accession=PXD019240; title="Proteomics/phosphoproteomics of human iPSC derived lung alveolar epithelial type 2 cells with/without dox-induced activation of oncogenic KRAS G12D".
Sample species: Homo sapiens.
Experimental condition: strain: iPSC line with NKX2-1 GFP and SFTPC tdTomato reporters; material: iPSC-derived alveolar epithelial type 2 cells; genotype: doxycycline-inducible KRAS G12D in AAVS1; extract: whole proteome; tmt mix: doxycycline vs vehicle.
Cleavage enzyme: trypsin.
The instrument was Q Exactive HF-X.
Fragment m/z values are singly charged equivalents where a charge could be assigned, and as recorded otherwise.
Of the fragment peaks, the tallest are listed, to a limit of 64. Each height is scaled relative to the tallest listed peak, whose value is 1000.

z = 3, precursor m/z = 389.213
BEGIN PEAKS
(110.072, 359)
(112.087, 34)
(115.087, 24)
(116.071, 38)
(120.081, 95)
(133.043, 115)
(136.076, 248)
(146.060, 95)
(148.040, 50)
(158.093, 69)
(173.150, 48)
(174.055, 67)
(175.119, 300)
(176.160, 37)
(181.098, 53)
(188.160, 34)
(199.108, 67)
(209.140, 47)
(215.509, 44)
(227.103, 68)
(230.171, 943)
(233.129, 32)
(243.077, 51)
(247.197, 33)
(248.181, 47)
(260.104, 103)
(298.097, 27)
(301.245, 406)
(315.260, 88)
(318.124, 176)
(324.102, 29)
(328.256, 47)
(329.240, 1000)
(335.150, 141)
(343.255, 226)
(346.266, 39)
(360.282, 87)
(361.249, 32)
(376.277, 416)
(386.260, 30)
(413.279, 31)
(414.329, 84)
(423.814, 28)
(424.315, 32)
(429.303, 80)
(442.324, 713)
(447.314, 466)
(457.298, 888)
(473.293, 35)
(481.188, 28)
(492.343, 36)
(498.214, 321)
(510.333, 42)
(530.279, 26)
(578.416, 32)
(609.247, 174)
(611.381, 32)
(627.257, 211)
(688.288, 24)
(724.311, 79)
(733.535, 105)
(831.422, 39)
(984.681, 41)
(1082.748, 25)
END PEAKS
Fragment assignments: y1 +R 175.119, y2 +C(+57.02) 335.150, y3 +Y 498.214, y4 +E 627.257, y5 +P 724.311, b1 +(+229.16)-V 329.240, b2 +I 442.324, y1-NH3 158.093, y2-NH3 318.124, y3-NH3 481.188, y4-H2O 609.247, b2-H2O 424.315, a1 301.245, a2 414.329, int(PE-CO) 199.108, int(PE) 227.103, int(YC(+57.02)) 324.102, immonium R-NH3 112.087, immonium C(cam) 133.043, immonium Y 136.076, tag ion 230.171
Peptide candidates: {"(+229.16)-VIPEYC(+57.02)R": "confident"}
Monoisotopic mass: 1164.6164 Da
Matched intensity: 56%
Backbone bonds with an ion: 6 of 6